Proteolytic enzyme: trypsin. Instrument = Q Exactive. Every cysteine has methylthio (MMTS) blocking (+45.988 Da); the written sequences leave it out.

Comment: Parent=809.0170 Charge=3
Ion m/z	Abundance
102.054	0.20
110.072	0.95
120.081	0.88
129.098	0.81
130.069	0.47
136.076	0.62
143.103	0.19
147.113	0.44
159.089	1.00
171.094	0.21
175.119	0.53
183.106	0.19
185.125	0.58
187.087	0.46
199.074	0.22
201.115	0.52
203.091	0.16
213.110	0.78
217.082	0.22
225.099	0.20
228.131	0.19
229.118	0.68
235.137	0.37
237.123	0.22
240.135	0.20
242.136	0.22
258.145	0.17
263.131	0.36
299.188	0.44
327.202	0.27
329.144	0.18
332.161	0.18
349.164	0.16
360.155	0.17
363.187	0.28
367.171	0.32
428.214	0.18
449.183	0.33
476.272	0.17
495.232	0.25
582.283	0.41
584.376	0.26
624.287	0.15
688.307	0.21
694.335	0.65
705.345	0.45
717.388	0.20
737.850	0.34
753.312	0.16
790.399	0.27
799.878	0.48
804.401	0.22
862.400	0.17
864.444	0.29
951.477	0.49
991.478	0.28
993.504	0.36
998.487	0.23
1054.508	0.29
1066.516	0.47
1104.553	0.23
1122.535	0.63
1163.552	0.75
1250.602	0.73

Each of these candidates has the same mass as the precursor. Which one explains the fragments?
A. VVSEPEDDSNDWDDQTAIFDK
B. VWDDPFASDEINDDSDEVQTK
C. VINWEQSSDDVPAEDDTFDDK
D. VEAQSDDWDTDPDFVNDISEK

Choice D (VEAQSDDWDTDPDFVNDISEK). Count of matched b and y ions: 1 for A, 1 for B, 2 for C and 11 for D.

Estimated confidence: 99%
Peak identities:
immonium W 159.089
immonium F 120.081
y10 1163.552
b2 229.118
y8 951.477
y2-NH3++ 130.069
y9 1066.516
y6 705.345
y1 147.113
y10++ 582.283
y3 363.187
y7 804.401
y6-NH3 688.307
immonium E 102.054
EAQ internal 329.144
b4 428.214
y4 476.272
y2-H2O 258.145
PDF internal 360.155